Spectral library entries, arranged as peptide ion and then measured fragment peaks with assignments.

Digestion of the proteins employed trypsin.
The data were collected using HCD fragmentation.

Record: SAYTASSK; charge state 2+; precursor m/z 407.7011
84.045 5
84.080 19 Imm-K-NH3
86.096 11
94.693 6
100.977 5
107.152 5
108.770 6
110.071 8
115.678 5
129.092 8
129.102 100 y1-H2O
130.086 13 y1-NH3
131.081 41 a2
132.858 5
136.075 37 Imm-Y
147.112 35 y1
149.021 6
159.076 18 b2
173.128 33
175.119 16
178.248 11
199.072 8
199.109 7
200.139 14
207.113 20
224.139 9
232.141 10
233.127 11
234.121 8
234.145 9 y2
244.165 34
261.121 10
262.151 30
263.636 6
294.183 8
321.178 14 y3
349.522 5
365.672 8
371.584 7
377.650 7
389.817 17
392.213 17 y4
432.195 6
458.235 44
491.221 15
493.262 26 y5
600.333 5
619.323 8
656.325 26 y6
703.376 6
How sure: 0.99

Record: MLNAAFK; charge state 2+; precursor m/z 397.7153
72.080 15
84.080 10 Imm-K-NH3
86.095 49 Imm-L/I
104.052 38 Imm-M
110.072 7
112.391 6
120.080 22 Imm-F
129.101 27 y1-H2O
130.085 16 y1-NH3
136.074 25
143.117 22
147.111 21 y1
157.133 13
158.089 9
172.114 40
173.126 7
175.118 26
178.257 13
183.148 8
185.165 10
186.086 25 NA internal
187.069 8
211.107 15
212.104 12
217.135 100 a2
219.148 9
228.135 8 LN internal
229.127 7
257.124 28 NAA internal
262.147 8
294.180 38 y2
295.188 8
299.171 18 LNA internal
359.172 7 b3
365.219 15 y3
425.216 13
436.254 14 y4
522.264 17
550.295 48 y5
663.383 27 y6
664.360 7
How sure: 0.99

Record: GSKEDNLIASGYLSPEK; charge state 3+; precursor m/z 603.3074
120.079 5
129.101 9 y1-H2O
136.074 12 Imm-Y
138.870 3
147.112 8 y1
159.076 3 AS internal
178.250 9
199.106 5 PE-CO internal
199.179 4
227.101 8 PE internal
242.149 4
258.146 5 y2-H2O
283.788 4
308.129 7
350.164 7
358.679 23
359.186 7
364.657 3
372.679 8 b7^2+
373.207 69 y3
402.196 4 b4
404.224 5
406.710 7
407.220 7
411.198 4
412.834 3
415.221 7
421.202 5
442.221 7
460.239 49 y4
467.233 5 y9-H2O^2+
517.226 9 b5
561.262 5
573.323 23 y5
581.251 5
585.309 6
586.298 5
595.286 17
600.292 8
601.305 5
614.244 10 b6-NH3
616.280 6
631.268 35 b6
699.324 8
709.311 7
710.328 6
716.339 6
726.342 19 b7-H2O
727.327 35 b7-NH3
728.340 11
736.385 15 y6
744.352 96 b7
787.365 5
793.407 37 y7
815.382 11
857.427 13 b8
880.438 51 y8
928.468 5 b9
933.453 14
934.472 10
951.476 100 y9
953.463 18
1064.543 8
How sure: 0.99